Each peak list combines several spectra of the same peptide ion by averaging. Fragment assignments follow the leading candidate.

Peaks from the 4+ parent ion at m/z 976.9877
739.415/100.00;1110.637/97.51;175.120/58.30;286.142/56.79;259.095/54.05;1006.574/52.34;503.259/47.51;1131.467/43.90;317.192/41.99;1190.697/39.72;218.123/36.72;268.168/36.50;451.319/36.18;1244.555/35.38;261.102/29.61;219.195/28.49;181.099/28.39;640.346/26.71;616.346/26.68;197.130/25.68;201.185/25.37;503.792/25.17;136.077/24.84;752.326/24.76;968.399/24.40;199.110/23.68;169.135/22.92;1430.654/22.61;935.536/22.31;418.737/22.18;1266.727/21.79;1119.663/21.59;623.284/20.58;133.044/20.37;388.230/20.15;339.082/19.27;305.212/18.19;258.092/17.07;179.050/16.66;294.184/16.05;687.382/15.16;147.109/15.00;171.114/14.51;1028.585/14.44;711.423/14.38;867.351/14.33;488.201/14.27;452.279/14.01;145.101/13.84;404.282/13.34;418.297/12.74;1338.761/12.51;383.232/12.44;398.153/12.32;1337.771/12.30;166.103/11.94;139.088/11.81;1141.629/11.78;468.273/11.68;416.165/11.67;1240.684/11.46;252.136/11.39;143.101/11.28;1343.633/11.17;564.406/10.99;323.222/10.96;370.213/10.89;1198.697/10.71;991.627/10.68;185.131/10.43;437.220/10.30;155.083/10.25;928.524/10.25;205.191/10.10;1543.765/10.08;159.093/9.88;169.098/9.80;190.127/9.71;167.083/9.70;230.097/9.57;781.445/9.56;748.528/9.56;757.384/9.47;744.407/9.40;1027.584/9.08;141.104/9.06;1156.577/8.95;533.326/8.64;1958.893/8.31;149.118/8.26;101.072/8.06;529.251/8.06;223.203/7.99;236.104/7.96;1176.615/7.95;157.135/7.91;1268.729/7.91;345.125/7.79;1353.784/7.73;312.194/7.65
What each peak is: 133.044 [imm. C(cam)], 136.077 [imm. Y], 175.120 [y1], 268.168 [internal PVA], 294.184 [internal PTI-H2O], 305.212 [intact tag], 312.194 [internal PTI], 345.125 [internal PC(cam)S], 383.232 [internal IAPT], 416.165 [internal APC(cam)S], 437.220 [y3], 452.279 [b1], 529.251 [internal PC(cam)SAL], 623.284 [y5], 640.346 [b3], 711.423 [a4], 739.415 [b4], 752.326 [y6], 867.351 [y7], 935.536 [b6], 968.399 [y8], 1006.574 [b7], 1119.663 [b8], 1131.467 [y9], 1190.697 [b9], 1244.555 [y10], 1343.633 [y11], 1430.654 [y12], 1958.893 [y17]
Best candidate: (itraq8)-FMGVPVAIAPTIASTDAPC(cam)SALSVIYTDEGEFDR
Estimated confidence: 99%
Intensity explained: 37%; Protein: Glycerol dehydrogenase (gldA, P0A9S5); Position in protein: 106-139; Order not fixed by the main ion series: M2-G3, P5-V6, P10-A17, P18-L22, G30-E31, F32-D33

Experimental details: The biological source of the sample is Escherichia coli. Frag. method: HCD.